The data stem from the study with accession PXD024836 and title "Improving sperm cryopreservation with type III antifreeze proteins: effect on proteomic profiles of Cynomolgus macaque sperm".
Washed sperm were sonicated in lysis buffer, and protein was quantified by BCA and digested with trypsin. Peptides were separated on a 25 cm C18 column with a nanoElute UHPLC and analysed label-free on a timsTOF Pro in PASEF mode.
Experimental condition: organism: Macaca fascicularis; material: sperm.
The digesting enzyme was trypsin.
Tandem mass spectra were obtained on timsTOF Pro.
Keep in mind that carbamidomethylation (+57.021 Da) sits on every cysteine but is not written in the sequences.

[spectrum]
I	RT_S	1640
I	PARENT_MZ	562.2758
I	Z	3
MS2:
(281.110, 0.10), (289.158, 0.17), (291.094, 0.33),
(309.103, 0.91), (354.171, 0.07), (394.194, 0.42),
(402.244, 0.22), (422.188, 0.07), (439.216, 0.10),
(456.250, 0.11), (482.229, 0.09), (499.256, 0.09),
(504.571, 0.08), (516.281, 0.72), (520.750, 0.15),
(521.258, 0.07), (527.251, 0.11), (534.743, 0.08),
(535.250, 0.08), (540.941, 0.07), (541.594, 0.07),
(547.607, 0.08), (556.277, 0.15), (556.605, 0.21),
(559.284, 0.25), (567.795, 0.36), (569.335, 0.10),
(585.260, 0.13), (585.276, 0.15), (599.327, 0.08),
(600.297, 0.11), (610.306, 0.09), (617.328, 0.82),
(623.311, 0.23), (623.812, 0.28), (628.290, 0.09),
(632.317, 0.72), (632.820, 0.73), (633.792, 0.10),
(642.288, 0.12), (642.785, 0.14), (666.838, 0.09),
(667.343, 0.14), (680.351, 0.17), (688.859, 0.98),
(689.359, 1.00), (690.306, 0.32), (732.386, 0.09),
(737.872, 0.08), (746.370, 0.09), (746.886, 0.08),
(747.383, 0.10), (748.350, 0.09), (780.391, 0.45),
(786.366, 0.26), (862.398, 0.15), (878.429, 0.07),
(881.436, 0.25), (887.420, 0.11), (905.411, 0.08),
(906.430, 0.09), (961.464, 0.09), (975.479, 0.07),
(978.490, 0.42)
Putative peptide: unknown
Neutral mass: 1683.806 Da